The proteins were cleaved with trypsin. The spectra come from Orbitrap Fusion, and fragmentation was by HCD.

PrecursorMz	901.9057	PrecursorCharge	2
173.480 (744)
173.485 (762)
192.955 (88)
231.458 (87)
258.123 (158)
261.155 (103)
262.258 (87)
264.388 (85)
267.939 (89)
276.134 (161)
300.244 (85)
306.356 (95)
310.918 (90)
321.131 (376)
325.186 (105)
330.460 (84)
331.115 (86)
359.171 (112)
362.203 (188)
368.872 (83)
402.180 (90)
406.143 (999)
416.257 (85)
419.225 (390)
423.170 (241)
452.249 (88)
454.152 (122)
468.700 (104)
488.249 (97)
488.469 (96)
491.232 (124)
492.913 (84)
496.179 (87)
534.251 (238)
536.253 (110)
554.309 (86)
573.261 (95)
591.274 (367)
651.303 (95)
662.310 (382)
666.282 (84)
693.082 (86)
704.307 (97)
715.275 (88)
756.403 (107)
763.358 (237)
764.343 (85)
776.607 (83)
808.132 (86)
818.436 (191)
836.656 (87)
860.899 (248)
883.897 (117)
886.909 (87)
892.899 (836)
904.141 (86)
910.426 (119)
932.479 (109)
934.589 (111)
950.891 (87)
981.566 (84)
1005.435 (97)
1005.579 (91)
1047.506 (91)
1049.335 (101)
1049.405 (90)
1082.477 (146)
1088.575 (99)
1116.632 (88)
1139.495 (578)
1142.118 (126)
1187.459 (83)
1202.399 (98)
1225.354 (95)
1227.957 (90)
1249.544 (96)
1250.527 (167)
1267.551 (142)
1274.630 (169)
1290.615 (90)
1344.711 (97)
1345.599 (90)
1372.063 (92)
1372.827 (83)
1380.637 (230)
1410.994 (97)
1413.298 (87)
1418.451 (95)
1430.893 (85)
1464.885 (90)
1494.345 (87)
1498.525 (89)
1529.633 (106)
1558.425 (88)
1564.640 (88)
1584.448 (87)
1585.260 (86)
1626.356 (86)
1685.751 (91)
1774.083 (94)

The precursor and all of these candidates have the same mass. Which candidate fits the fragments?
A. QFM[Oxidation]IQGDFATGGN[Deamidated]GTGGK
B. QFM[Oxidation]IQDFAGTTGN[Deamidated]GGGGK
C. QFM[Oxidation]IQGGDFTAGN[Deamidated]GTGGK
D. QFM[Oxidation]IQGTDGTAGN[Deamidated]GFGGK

C
Matched fragment ions of the b and y series: 13 for A, 8 for B, 16 for C and 9 for D.

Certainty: 0.99
Fragment assignments: b2-H2O 258.123, y3 261.155, b2 276.134, b3-CH4SO 359.171, y4 362.203, b3-NH3 406.143, y5 419.225, b3 423.170, y6 534.251, b4 536.253, y7-H2O 573.261, y7 591.274, y8 662.310, b6-NH3 704.307, y9 763.358, y16 2+ 764.343, precursor-H2O 2+ 892.899, y10 910.426, y12 1082.477, y13 1139.495, y14-H2O 1249.544, y14-NH3 1250.527, y14 1267.551, y15 1380.637